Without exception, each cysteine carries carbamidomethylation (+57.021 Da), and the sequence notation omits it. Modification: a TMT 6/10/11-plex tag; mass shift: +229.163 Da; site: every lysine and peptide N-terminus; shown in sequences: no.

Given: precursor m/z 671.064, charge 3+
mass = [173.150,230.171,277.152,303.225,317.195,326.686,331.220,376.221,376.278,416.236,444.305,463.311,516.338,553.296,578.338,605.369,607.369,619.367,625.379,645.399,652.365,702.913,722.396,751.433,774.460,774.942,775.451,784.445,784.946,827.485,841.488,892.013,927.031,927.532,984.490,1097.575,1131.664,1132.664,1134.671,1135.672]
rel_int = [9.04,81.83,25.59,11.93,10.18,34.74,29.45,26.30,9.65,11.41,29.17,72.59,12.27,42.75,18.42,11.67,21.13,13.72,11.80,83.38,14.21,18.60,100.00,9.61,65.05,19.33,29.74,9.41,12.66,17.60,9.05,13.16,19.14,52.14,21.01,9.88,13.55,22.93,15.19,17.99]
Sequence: TLYDGTKPVDSK, probability 99%
Monoisotopic mass: 2010.1606 Da
Explained intensity: 58%
Bonds covered: 8 of 11
Protein: Putative cell wall binding repeat 2-containing protein (Dhaf_4483, B8FWI6)
Location: 861-872
Species: Desulfitobacterium hafniense
Cleavage: one end was not made by the enzyme
Residues whose order the peaks leave open: G5-K7, P8-V9
Assignments:
- b(4), 722.396
- y(8)^2, 645.399
- intact tag, 230.171
- y(2), 463.311
- y(5), 774.460
- b(1), 331.220
- b(2), 444.305
- b(3), 607.369
- b(10)^2, 774.942
- y(9)^2, 702.913
- y(3), 578.338
- b(7)^2, 619.367
- y(10)^2+i, 784.946
- internal GTK, 516.338
- a(1), 303.225
- y(1), 376.278
- y(10)^2, 784.445

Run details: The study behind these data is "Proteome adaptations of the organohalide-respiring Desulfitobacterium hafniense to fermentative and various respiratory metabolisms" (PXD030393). Sampled organism(s): Desulfitobacterium hafniense DCB-2. Digestion protease: trypsin. These are HCD spectra acquired on Orbitrap Fusion Lumos.